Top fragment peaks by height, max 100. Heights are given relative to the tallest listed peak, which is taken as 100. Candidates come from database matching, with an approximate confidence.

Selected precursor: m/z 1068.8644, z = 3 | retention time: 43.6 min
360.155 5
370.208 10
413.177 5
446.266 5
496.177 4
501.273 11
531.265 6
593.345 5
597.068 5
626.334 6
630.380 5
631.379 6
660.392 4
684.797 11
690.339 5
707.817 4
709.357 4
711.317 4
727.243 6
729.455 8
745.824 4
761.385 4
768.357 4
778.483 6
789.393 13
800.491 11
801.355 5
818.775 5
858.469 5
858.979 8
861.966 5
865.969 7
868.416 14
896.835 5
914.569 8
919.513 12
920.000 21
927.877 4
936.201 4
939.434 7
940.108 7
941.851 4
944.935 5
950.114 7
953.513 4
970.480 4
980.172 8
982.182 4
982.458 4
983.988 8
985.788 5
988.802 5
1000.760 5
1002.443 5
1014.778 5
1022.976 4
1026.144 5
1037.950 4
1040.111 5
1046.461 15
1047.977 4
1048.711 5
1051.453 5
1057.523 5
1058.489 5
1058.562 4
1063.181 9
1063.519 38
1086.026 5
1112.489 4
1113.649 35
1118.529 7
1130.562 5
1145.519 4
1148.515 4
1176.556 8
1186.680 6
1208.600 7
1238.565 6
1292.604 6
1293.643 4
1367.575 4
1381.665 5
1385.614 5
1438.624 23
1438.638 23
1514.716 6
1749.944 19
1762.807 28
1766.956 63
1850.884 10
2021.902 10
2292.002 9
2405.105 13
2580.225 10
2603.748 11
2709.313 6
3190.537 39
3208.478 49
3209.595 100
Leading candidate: AKGM[Oxidation]NTAVGDEGGYAPNLGSNAEALAVIAEAVK (prob. 90%)
Modifications: oxidation on M4; Molecular formula: C136H222N38O49S; Theoretical neutral mass: 3203.5769 Da; Explained intensity: 31%; Bonds covered: 12 of 32; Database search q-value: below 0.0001; Protein: Enolase (eno, P0A6Q1); Position in protein: 199-231; Species: Escherichia coli; Precursor neutral mass: 3203.571 Da; Stretches of unproven order: A1-T6, A7-V8, G9-Y14, N17-L18, G19-A22, E23-A24, I28-A29, E30-K33
What each peak is: y4 = 446.27; y6 = 630.38; b15-NH3 2+ = 711.32; y7 = 729.46; b16 2+ = 768.36; b8 = 789.39; y8 = 800.49; y19 2+ = 919.51; b20-H2O 2+ = 944.94; b21-NH3 2+ = 1002.44; b22-NH3 2+ = 1037.95; b22 2+ = 1046.46; prec-NH3 3+ = 1063.18; y11 = 1113.65; y25 2+ = 1208.60; b26 2+ = 1238.57; y27 2+ = 1293.64; b14 = 1367.58; b15 = 1438.62; y18-NH3 = 1749.94; b18 = 1762.81; y18 = 1766.96; b24 = 2292.00; b25 = 2405.11

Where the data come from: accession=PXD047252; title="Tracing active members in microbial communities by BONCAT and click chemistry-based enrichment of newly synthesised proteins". The study covers Saccharomyces cerevisiae and Escherichia coli str. K-12 substr. W3110. Conditions of this sample: extract: newly synthesised protein eluate (amino acid-blocked streptavidin beads). The proteins were cleaved with trypsin. The instrument used was Bruker Daltonics timsTOF series.